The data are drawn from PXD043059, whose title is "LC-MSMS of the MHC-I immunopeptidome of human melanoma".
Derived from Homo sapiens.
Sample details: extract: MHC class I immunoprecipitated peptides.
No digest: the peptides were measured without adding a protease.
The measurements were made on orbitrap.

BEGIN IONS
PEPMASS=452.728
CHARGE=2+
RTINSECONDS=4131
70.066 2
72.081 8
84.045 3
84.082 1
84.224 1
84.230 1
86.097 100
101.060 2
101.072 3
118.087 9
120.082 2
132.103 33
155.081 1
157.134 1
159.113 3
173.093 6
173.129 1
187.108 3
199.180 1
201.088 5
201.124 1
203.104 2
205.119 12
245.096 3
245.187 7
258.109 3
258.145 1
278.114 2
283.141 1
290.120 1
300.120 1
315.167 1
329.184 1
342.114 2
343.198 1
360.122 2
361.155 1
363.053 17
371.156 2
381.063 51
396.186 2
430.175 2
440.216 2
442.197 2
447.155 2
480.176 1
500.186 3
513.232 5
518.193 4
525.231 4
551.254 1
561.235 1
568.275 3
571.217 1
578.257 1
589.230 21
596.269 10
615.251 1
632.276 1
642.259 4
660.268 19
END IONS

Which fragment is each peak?
* 132.103 = y1 +L
* 245.187 = y2 +L
* 245.096 = b2 +M[Oxidation]P
* 360.122 = b3 +D
* 447.155 = b4 +S
* 518.193 = b5 +A
* 589.230 = b6 +A
* 660.268 = b7 +A
* 342.114 = b3-H2O
* 500.186 = b5-H2O
* 525.231 = b6-CH4SO
* 571.217 = b6-H2O
* 596.269 = b7-CH4SO
* 642.259 = b7-H2O
* 561.235 = a6
* 632.276 = a7
* 300.120 = internal-PDS
* 371.156 = internal-PDSA
* 442.197 = internal-PDSAA
* 513.232 = internal-PDSAAA
* 70.066 = imm P
* 86.097 = imm L/I

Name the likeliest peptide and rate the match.
M[Oxidation]PDSAAALL (firm, 99%)

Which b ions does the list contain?
b2, b3, b4, b5, b6 and b7.

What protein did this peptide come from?
Gasdermin-E (GSDME, O60443), residues 396 to 404.